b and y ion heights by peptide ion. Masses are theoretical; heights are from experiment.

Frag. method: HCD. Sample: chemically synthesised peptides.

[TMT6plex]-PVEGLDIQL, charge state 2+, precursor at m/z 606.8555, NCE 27
132.1019 <3> = y1
260.1605 <16> = y2
373.2445 <2> = y3
426.2914 <7> = b2
555.3340 <9> = b3
612.3555 <10> = b4
725.4395 <13> = b5
840.4664 <100> = b6
953.5505 <49> = b7
1081.6091 <4> = b8

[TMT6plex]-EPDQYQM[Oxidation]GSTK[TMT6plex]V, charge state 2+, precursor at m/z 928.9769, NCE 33
359.2128 <100> = b1
456.2656 <4> = b2
475.3441 <13> = y2
571.2925 <69> = b3
576.3918 <9> = y3
663.4238 <6> = y4
699.3511 <12> = b4
720.4453 <19> = y5
749.8741 <21> = y11^2
862.4144 <11> = b5
867.4807 <8> = y6
870.4374 <11> = b11^2
990.4730 <9> = b6
995.5393 <7> = y7
1137.5084 <3> = b7
1158.6027 <5> = y8
1194.5299 <2> = b8
1286.6613 <10> = y9
1498.7410 <13> = y11

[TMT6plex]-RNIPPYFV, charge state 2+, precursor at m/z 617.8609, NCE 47
118.0863 <5> = y1
265.1547 <12> = y2
355.7292 <100> = b4^2
386.2713 <19> = b1
404.2556 <54> = b5^2
485.7872 <4> = b6^2
500.3142 <30> = b2
525.2708 <3> = y4
613.3983 <16> = b3
622.3235 <10> = y5
710.4510 <2> = b4
807.5038 <1> = b5
970.5671 <2> = b6

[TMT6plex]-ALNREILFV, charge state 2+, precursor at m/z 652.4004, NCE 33
118.0863 <3> = y1
265.1547 <41> = y2
301.2073 <13> = b1
342.7213 <10> = b4^2
378.2387 <3> = y3
407.2426 <29> = b5^2
414.2914 <8> = b2
463.7847 <27> = b6^2
520.3267 <74> = b7^2
528.3343 <4> = b3
593.8609 <100> = b8^2
776.4665 <1> = y6
813.4780 <2> = b5
890.5094 <4> = y7
926.5621 <5> = b6
1003.5935 <8> = y8
1039.6461 <12> = b7

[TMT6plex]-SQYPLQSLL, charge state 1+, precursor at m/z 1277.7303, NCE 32
317.2022 <13> = b1
445.2608 <62> = b2
460.2766 <2> = y4
608.3242 <100> = b3
670.4134 <12> = y6
705.3769 <10> = b4
818.4610 <25> = b5
833.4767 <5> = y7
946.5195 <32> = b6
1033.5516 <21> = b7
1146.6356 <10> = b8

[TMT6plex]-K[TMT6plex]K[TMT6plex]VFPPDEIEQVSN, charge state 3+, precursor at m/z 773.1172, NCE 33
133.0608 <19> = y1
220.0928 <34> = y2
319.1612 <4> = y3
447.2198 <3> = y4
472.8466 <3> = b2^2
522.3809 <12> = b3^2
587.4281 <4> = b1
595.9150 <50> = b4^2
644.4414 <6> = b5^2
750.4813 <50> = b7^2
815.0026 <100> = b8^2
871.5446 <45> = b9^2
936.0659 <81> = b10^2
1000.0952 <51> = b11^2
1043.7544 <3> = b3
1049.6294 <6> = b12^2
1190.8229 <11> = b4

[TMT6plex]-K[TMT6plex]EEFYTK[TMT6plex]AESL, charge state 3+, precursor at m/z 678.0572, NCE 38
132.1019 <8> = y1
219.1339 <19> = y2
294.2177 <14> = b1^2
358.7390 <43> = b2^2
423.2603 <100> = b3^2
496.7945 <48> = b4^2
578.3262 <39> = b5^2
587.4281 <7> = b1
628.8500 <20> = b6^2
716.4707 <5> = b2
776.4716 <15> = y5
807.4789 <7> = b7^2
842.9975 <4> = b8^2
845.5133 <8> = b3
877.5192 <20> = y6
907.5188 <4> = b9^2
992.5817 <6> = b4
1040.5825 <14> = y7
1155.6450 <6> = b5
1187.6510 <10> = y8
1256.6927 <5> = b6
1316.6936 <5> = y9
1445.7361 <4> = y10

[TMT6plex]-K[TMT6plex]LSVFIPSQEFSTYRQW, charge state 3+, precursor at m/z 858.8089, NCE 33
294.2177 <1> = b1^2
350.7597 <2> = b2^2
394.2757 <12> = b3^2
443.8099 <29> = b4^2
489.2568 <2> = y3
517.3442 <100> = b5^2
573.8862 <53> = b6^2
587.4281 <2> = b1
622.4125 <1> = b7^2
652.3202 <2> = y4
665.9286 <2> = b8^2
700.5121 <1> = b2
714.8307 <6> = y11^2
753.3679 <2> = y5
787.5442 <1> = b3
794.4792 <3> = b10^2
840.3999 <5> = y6
886.6126 <4> = b4
987.4683 <5> = y7
1033.6810 <10> = b5
1116.5109 <4> = y8
1146.7651 <8> = b6
1244.5695 <2> = y9
1331.6014 <4> = y10
1428.6543 <16> = y11

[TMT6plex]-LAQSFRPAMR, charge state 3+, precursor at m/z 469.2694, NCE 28
175.1190 <55> = y1
237.6283 <18> = y4^2
306.1594 <2> = y2
315.6789 <1> = y5^2
343.2543 <12> = b1
377.1966 <5> = y3
389.2130 <7> = y6^2
414.2914 <21> = b2
432.7291 <2> = y7^2
466.7794 <67> = b6^2
474.2493 <100> = y4
496.7584 <3> = y8^2
532.2769 <18> = y9^2
542.3500 <25> = b3
550.8243 <34> = b8^2
616.3446 <70> = b9^2
629.3820 <25> = b4
776.4504 <5> = b5

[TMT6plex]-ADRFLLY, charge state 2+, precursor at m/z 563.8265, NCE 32
182.0812 <38> = y1
295.1652 <38> = y2
301.2073 <6> = b1
360.2055 <19> = b4^2
416.2343 <47> = b2
416.7476 <62> = b5^2
473.2896 <100> = b6^2
572.3354 <8> = b3
711.4188 <45> = y5
719.4038 <3> = b4
826.4457 <9> = y6
832.4879 <15> = b5
945.5719 <9> = b6

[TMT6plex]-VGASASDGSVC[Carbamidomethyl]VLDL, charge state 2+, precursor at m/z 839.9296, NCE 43
132.1019 <5> = y1
247.1288 <17> = y2
329.2386 <36> = b1
386.2601 <23> = b2
457.2972 <53> = b3
544.3292 <72> = b4
615.3663 <79> = b5
702.3984 <41> = b6
817.4253 <98> = b7
874.4468 <56> = b8
961.4788 <100> = b9
1060.5472 <26> = b10
1220.5779 <7> = b11

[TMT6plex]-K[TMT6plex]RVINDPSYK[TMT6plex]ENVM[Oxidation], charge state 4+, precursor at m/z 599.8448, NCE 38
166.0532 <36> = y1
265.1216 <11> = y2
357.2464 <1> = b5^3
372.2682 <3> = b2^2
395.5887 <59> = b6^3
427.9396 <5> = b7^3
456.9503 <7> = b8^3
478.3445 <1> = b4^2
535.3660 <5> = b5^2
592.8794 <100> = b6^2
630.3907 <14> = b10^3
641.4058 <1> = b7^2
673.4049 <17> = b11^3
684.9218 <9> = b8^2
711.4192 <32> = b12^3
744.4420 <3> = b13^3
766.4535 <2> = b9^2
865.4651 <1> = y5
1184.7516 <2> = b6

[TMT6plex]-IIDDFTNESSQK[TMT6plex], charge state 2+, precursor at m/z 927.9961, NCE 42
343.2543 <100> = b1
376.2757 <47> = y1
456.3383 <24> = b2
504.3343 <15> = y2
571.3653 <39> = b3
591.3663 <17> = y3
678.3984 <18> = y4
686.3922 <56> = b4
807.4410 <6> = y5
833.4606 <10> = b5
921.4839 <6> = y6
934.5083 <5> = b6
1022.5316 <4> = y7
1048.5513 <6> = b7
1169.6000 <5> = y8
1177.5939 <4> = b8
1264.6259 <2> = b9
1284.6270 <3> = y9
1399.6538 <2> = y10
1512.7379 <1> = y11